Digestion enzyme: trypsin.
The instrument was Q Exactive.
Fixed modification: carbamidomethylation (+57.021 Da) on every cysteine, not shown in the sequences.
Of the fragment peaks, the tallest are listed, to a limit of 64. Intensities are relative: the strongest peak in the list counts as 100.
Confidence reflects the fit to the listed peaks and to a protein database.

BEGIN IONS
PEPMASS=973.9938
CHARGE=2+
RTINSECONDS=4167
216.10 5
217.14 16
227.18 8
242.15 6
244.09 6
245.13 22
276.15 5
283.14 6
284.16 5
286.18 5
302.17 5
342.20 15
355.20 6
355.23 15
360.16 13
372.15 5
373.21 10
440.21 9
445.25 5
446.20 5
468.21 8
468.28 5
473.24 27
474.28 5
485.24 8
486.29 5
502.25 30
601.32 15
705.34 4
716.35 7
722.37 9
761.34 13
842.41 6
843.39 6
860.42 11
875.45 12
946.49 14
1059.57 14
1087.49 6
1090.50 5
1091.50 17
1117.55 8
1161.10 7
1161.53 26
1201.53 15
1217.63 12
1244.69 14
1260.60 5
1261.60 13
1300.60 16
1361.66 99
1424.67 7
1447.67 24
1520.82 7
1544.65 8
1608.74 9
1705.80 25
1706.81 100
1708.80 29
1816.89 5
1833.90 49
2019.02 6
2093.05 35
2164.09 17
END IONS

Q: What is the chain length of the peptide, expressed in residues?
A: Its length is 17 residues.

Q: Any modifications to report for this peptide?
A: The answer is no.

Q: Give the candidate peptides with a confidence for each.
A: IMIDIPFSNTVDVPEEK
Chance of being right: 0.98

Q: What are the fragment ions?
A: 276.15 y2 | 502.25 y4 | 601.32 y5 | 716.35 y6 | 1361.66 y12 | 1833.90 y16 | 245.13 b2 | 473.24 b4 | 1816.89 y16-NH3 | 217.14 a2 | 445.25 a4 | 342.20 IDI internal | 360.16 MID internal | 446.20 PFSN internal

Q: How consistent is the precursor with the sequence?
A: theoretical_mz=973.9926; error=+1.2 ppm.

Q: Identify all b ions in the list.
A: b2 and b4.

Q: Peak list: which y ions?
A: y2, y4, y5, y6, y12 and y16.

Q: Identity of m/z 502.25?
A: mz=502.25; ion=y4; description=the last 4 residues (PEEK), charge 1+